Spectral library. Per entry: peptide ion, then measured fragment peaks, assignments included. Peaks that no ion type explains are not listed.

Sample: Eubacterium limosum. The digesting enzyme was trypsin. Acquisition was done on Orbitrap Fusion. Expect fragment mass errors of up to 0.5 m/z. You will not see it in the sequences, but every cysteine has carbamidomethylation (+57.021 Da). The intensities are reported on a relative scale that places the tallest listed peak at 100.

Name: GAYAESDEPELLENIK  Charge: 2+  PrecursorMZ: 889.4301
(292.06, 7.1) b3
(374.31, 14.9) y3
(485.28, 6.6) y4-H2O
(492.31, 3.3) b5
(503.35, 33.5) y4
(504.31, 4.8) y4 isotope
(579.25, 6.1) b6
(616.34, 26.3) y5
(676.37, 4.8) b7-H2O
(694.35, 4.5) b7
(729.50, 6.4) y6
(744.13, 9.3) y13++
(805.27, 15.8) b8-H2O
(806.32, 5.3) b8-H2O isotope
(823.26, 34.4) b8
(825.42, 21.0) y14++
(880.40, 16.8) precursor-H2O++
(955.51, 100.0) y8
(956.54, 31.2) y8 isotope
(1049.36, 11.5) b10
(1050.31, 3.3) b10 isotope
(1084.46, 21.3) y9
(1085.63, 8.2) y9 isotope
(1162.48, 20.5) b11
(1163.30, 6.0) b11 isotope
(1199.58, 14.1) y10
(1200.67, 8.0) y10 isotope
(1257.47, 5.4) b12-H2O
(1275.45, 35.2) b12
(1276.49, 13.4) b12 isotope
(1286.48, 23.9) y11
(1287.63, 19.9) y11 isotope
(1404.55, 14.8) b13
(1405.73, 8.6) b13 isotope
(1415.68, 22.8) y12
(1416.60, 4.3) y12 isotope
Confidence in the match: confident

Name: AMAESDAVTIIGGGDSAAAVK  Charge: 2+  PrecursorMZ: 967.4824
(459.27, 9.4) y5
(644.38, 6.4) y7-NH3
(775.37, 58.4) b8 or y9
(814.53, 19.6) y10-H2O
(832.53, 56.7) y10
(833.55, 33.3) y10 isotope
(858.45, 6.8) b9-H2O
(876.41, 14.5) b9
(945.60, 100.0) y11
(946.62, 21.1) y11 isotope
(989.60, 7.6) b10
(1058.57, 28.4) y12
(1059.60, 23.4) y12 isotope
(1084.58, 26.5) b11-H2O
(1102.56, 22.8) b11
(1103.60, 13.1) b11 isotope
(1159.64, 27.7) y13 or b12
(1198.63, 8.1) b13-H2O
(1258.86, 9.0) y14
(1259.85, 9.0) y14 isotope
(1475.78, 10.8) b16
(1617.74, 21.6) b18
(1618.90, 4.6) b18 isotope
Confidence in the match: confident

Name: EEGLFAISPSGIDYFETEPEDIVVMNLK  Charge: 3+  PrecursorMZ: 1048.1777
(374.23, 3.3) y3
(505.29, 12.5) y4
(558.21, 4.1) b5-H2O
(576.33, 4.5) b5
(579.48, 28.3) y10++
(604.34, 12.6) y5
(629.25, 7.2) b6-H2O
(647.33, 4.4) b6
(703.42, 9.2) y6
(742.43, 6.2) b7-H2O
(760.34, 55.2) b7
(761.29, 25.2) b7 isotope
(847.44, 19.9) b8
(848.27, 4.6) b8 isotope
(931.46, 3.4) y8
(971.65, 7.3) y16++
(984.66, 25.3) b18-H2O++
(1031.53, 3.7) b10
(1097.38, 9.0) b20-H2O++
(1148.77, 27.0) y20++
(1157.57, 88.2) y10
(1158.54, 57.5) y10 isotope
(1192.26, 100.0) y21++
(1201.57, 10.4) b12
(1202.56, 6.4) b12 isotope
(1220.95, 10.5) b22++
(1270.15, 14.9) b23++
(1284.40, 8.4) y23++
(1319.72, 23.2) b24++
(1385.27, 7.4) b25++
(1479.66, 8.7) b14
(1480.63, 5.0) b14 isotope
(1626.72, 4.9) b15
(1627.79, 3.2) b15 isotope
(1755.65, 6.4) b16
(1756.74, 3.4) b16 isotope
Confidence in the match: confident

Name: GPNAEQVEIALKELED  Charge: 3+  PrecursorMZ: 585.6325
(245.08, 5.8) y2-H2O
(263.03, 6.2) y2
(469.69, 9.7) b9++
(505.28, 33.5) y4
(506.27, 3.6) y4 isotope
(561.86, 10.4) b11++
(625.92, 2.7) b12++
(633.35, 5.1) y5
(746.98, 91.7) b14++
(811.64, 100.0) b15++
(817.49, 8.0) y7
(1009.51, 4.4) b10
(1010.42, 2.4) b10 isotope
(1122.59, 1.5) b11
Confidence in the match: probable

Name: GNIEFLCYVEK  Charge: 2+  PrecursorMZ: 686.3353
(285.26, 7.3) b3
(375.28, 3.1) y3
(414.25, 4.6) b4
(538.44, 6.5) y4
(600.91, 9.6) y9++
(657.36, 9.1) b6-NH3
(677.53, 100.0) precursor-H2O++
(680.27, 4.0) y5-H2O
(698.29, 13.4) y5
(811.45, 11.4) y6
(958.59, 13.5) y7
(959.63, 5.9) y7 isotope
(1079.47, 4.5) b9-NH3
(1087.51, 16.4) y8
(1088.61, 8.4) y8 isotope
(1096.64, 4.5) b9
(1208.56, 2.8) b10-NH3
Confidence in the match: confident